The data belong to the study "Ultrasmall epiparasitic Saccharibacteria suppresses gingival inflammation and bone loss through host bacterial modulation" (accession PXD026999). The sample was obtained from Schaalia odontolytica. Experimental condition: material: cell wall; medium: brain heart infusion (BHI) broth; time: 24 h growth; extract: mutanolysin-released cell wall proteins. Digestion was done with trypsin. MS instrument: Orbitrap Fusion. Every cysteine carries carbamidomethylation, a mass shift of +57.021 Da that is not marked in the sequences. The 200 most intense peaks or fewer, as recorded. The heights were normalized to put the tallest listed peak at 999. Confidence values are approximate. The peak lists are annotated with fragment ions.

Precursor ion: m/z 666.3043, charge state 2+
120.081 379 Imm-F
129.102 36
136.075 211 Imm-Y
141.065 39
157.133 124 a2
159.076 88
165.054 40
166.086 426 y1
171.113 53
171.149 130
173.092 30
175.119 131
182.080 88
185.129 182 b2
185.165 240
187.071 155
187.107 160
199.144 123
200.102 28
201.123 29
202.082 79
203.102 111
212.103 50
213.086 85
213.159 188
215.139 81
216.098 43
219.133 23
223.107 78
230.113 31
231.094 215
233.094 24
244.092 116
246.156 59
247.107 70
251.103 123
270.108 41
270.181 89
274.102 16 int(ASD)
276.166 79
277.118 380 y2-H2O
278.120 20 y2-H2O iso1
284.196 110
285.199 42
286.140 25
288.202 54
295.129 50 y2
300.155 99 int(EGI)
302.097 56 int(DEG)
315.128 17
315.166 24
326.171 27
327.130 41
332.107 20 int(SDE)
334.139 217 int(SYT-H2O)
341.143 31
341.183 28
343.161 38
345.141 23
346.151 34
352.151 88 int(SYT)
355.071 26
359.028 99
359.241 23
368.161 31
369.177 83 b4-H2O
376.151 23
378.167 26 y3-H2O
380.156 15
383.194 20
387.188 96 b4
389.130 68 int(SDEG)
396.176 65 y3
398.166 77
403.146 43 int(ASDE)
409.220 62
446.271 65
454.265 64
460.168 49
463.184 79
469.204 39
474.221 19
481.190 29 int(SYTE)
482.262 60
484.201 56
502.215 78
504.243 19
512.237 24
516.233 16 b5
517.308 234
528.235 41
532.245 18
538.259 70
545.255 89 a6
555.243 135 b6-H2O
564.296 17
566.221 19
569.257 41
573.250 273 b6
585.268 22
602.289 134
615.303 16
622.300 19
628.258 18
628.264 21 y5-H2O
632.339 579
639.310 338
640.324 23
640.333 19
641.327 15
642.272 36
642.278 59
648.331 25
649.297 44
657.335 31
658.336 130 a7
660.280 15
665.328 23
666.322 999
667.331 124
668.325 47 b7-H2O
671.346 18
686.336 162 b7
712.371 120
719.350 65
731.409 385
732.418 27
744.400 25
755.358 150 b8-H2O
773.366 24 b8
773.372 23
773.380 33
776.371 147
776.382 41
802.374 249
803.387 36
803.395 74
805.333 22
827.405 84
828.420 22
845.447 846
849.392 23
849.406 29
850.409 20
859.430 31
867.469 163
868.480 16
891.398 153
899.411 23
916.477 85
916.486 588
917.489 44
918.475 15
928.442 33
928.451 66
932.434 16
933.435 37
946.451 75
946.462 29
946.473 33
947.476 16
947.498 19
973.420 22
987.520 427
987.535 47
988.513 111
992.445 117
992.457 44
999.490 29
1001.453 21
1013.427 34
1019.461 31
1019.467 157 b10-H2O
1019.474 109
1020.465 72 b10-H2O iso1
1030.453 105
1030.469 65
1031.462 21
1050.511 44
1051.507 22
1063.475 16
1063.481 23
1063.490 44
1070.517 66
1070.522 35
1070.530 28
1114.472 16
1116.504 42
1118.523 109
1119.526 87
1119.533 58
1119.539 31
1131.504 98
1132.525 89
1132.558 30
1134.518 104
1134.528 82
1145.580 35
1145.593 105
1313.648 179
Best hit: IASDEGISYTEF
Posterior probability: 0.99
Alternative assignments: none in contention
Mods: none | Molecular formula: C59H86N12O23 | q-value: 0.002 | Protein: Tyrosine--tRNA ligase (tyrS, A0A2X0TZU5) | Protein positions: 157-168 | Organism: Schaalia odontolytica | Specificity: one end was not made by the enzyme | Residues whose order the peaks leave open: I1-A2, S3-D4